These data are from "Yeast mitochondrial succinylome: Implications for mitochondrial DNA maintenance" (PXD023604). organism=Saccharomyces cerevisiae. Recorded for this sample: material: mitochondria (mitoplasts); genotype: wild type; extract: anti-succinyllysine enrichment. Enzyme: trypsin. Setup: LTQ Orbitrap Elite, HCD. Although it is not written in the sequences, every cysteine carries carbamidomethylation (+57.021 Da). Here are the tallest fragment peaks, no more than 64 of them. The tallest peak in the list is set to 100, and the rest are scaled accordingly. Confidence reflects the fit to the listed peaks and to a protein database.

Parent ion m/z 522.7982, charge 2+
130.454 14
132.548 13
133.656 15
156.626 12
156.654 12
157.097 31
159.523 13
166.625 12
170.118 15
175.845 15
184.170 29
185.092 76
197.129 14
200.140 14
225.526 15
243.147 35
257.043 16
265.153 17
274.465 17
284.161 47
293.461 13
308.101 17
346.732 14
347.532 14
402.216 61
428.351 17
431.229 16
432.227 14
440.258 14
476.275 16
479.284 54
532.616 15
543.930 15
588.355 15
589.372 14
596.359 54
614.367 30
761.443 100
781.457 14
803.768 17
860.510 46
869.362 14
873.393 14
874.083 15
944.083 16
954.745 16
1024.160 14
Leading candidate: SPVFIVHVF, probability 99%
Formula: C53H77N11O11; Mass error: +1.4 ppm; Cleavages seen: 7 of 8; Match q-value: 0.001; Protein match: Large ribosomal subunit protein mL44 (MRPL3, P36516); Taxon: Saccharomyces cerevisiae; Precursor neutral mass: 1043.582 Da; Specificity: one end was not made by the enzyme
Interpreted peaks:
* 157.097 = a2
* 185.092 = b2
* 197.129 = internal PV
* 265.153 = y2
* 284.161 = b3
* 402.216 = y3
* 431.229 = b4
* 440.258 = b8++
* 479.284 = y8++
* 614.367 = y5
* 761.443 = y6
* 860.510 = y7